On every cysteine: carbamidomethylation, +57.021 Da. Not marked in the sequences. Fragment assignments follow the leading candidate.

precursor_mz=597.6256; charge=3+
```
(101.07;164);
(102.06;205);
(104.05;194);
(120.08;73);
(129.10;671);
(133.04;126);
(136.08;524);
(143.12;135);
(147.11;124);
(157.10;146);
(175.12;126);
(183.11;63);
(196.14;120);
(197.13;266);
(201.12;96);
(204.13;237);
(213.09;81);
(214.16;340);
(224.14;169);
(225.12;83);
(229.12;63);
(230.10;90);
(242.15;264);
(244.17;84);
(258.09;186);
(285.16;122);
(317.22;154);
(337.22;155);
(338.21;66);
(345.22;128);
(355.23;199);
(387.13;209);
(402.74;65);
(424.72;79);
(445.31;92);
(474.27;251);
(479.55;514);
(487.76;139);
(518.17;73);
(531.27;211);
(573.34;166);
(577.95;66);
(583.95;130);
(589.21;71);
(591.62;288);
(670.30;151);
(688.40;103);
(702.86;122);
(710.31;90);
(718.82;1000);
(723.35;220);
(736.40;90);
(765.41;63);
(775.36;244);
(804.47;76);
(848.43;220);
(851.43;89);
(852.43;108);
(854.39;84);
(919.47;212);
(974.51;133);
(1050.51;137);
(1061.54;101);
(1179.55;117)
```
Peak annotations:
y1 +K	147.11
y2 +G	204.13
y3 +L	317.22
y4 +K	445.31
y6 +NE	688.40
y7 +C	848.43
y7²⁺	424.72
y8 +A	919.47
y9 +M	1050.51
y10 +E	1179.55
y11²⁺ +C	670.30
y12²⁺ +P	718.82
y12³⁺	479.55
y13²⁺ +L	775.36
b2 +QL	242.15
b3 +L	355.23
y1-H2O	129.10
y12-NH3²⁺	710.31
b2-H2O	224.14
b2-NH3	225.12
b3-H2O	337.22
b3-NH3	338.21
b6-H2O	723.35
b7-H2O	854.39
a1	101.07
a2	214.16
precursor-H2O³⁺	591.62
int. PC-CO	230.10
int. PC	258.09
int. PCE	387.13
int. PCEM	518.17
int. PCEMA	589.21
E immonium	102.06
M immonium	104.05
C(cam) immonium	133.04
Shortlist:
  QLLPCEMACNEKLGK 0.99
Modifications: only the fixed ones
Molecular formula: C74H127N21O24S3
Monoisotopic mass: 1789.8525 Da
Error: +1.4 ppm
Explained intensity: 66%
Cleavages seen: 12 of 14
Source protein: N-acetylneuraminate-9-phosphate synthase (NANS, Q9NR45)
Protein's organism: Homo sapiens
Order taken from the database: Q1-L2, N10-E11

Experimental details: The specimen is from Homo sapiens. Sample conditions: strain: K562; material: cytoplasmic fraction; extract: total protein; method: nanoLC-MS/MS Q Exactive Plus, data-dependent. The enzyme used for digestion was trypsin. For these spectra the fragmentation method was HCD.